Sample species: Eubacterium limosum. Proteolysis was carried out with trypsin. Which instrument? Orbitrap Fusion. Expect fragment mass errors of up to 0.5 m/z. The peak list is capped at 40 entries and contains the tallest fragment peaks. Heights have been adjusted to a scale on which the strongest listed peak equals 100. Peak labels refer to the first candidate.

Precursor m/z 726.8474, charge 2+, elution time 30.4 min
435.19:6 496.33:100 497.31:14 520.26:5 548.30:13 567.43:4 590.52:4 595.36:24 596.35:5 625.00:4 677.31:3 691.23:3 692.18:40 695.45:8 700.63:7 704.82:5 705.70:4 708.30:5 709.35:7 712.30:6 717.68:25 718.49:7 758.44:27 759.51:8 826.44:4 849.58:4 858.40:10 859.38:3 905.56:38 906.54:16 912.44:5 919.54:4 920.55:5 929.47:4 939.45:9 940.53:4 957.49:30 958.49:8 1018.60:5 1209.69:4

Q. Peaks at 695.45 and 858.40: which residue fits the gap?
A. For a gap of 162.95, the match is tyrosine (Y), with residue mass 163.06.

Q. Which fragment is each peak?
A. 496.33 -> y(4), 595.36 -> y(5) +V, 758.44 -> y(6) +Y, 905.56 -> y(7) +F, 1018.60 -> y(8) +I, 567.43 -> y(9)^2 +D, 625.00 -> y(10)^2 +D, 435.19 -> b(4), 548.30 -> b(5) +I, 695.45 -> b(6) +F, 858.40 -> b(7) +Y, 957.49 -> b(8) +V, 677.31 -> b(6)-H2O, 939.45 -> b(8)-H2O, 520.26 -> a(5), 929.47 -> a(8), 717.68 -> prec-H2O^2, 497.31 -> y(4)+i, 596.35 -> y(5)+i, 759.51 -> y(6)+i, 859.38 -> b(7)+i, 906.54 -> y(7)+i, 940.53 -> b(8)-H2O+i, 958.49 -> b(8)+i

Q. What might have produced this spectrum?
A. GFDDIFYVPHSR (prob. 0.99)

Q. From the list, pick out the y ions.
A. y4, y5, y6, y7, y8, y9 and y10.

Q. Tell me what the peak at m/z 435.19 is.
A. The peak at m/z 435.19 belongs to b(4), i.e. the first 4 residues (GFDD), charge 1+.

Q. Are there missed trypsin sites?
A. No missed cleavages.